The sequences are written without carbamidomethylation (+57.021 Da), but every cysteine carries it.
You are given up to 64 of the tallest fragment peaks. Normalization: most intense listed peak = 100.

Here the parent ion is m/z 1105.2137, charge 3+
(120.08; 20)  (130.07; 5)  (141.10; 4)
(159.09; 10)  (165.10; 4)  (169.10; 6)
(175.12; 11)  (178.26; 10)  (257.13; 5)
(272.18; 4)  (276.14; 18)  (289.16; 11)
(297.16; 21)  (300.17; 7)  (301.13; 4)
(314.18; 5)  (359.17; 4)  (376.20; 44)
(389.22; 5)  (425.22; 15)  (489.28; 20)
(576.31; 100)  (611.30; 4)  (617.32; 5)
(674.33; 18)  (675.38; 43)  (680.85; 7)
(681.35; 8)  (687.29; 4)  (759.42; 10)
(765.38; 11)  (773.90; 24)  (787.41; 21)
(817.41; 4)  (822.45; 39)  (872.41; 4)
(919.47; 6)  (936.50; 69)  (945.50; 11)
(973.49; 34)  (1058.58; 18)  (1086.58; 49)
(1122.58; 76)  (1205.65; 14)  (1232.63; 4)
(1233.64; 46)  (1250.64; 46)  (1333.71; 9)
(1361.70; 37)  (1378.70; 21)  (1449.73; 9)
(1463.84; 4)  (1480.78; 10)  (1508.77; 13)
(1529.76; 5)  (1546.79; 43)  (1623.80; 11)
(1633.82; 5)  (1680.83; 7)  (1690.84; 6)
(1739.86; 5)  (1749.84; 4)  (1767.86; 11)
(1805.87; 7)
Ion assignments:
* 175.12 = y1
* 289.16 = y2
* 376.20 = y3
* 489.28 = y4
* 576.31 = y5
* 675.38 = y6
* 822.45 = y7
* 936.50 = y8
* 1122.58 = y9
* 1250.64 = y10
* 1378.70 = y11
* 1449.73 = y12
* 1546.79 = y13
* 773.90 = y13(2+)
* 1633.82 = y14
* 817.41 = y14(2+)
* 1690.84 = y15
* 1805.87 = y16
* 674.33 = b7
* 787.41 = b8
* 973.49 = b9
* 1086.58 = b10
* 1233.64 = b11
* 617.32 = b11(2+)
* 1361.70 = b12
* 681.35 = b12(2+)
* 1508.77 = b13
* 1623.80 = b14
* 1680.83 = b15
* 1767.86 = b16
* 359.17 = y3-NH3
* 919.47 = y8-NH3
* 1232.63 = y10-H2O
* 680.85 = y11-H2O(2+)
* 1529.76 = y13-NH3
* 765.38 = y13-NH3(2+)
* 1749.84 = b16-H2O
* 759.42 = a8
* 945.50 = a9
* 1058.58 = a10
* 1205.65 = a11
* 1333.71 = a12
* 1480.78 = a13
* 1739.86 = a16
* 141.10 = PA-CO internal
* 169.10 = PA internal
* 257.13 = QQ internal
* 272.18 = IW-CO internal
* 276.14 = FQ internal
* 297.16 = PAQ internal
* 300.17 = IW internal
* 301.13 = WN internal
* 389.22 = LFQ internal
* 425.22 = PAQQ internal
* 611.30 = PAQQW internal
* 120.08 = imm(F)
* 159.09 = imm(W)
Top candidate: GTSTGNRIWLFQFN[Deamidated]GSPAQQWNFVSLSNR
Probability correct: 0.99
Theoretical neutral mass: 3312.6065 Da | Precursor error: +3.9 ppm | Share of listed intensity explained: 97% | Backbone bonds with an ion: 22 of 28 | Observed mass: 3312.619 Da | Stretches of unproven order: G1-R7

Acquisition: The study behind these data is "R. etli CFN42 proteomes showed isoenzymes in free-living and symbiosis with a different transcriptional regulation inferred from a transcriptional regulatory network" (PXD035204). The sample comes from Rhizobium etli CFN 42. Protease used: trypsin. Measured on LTQ (HCD).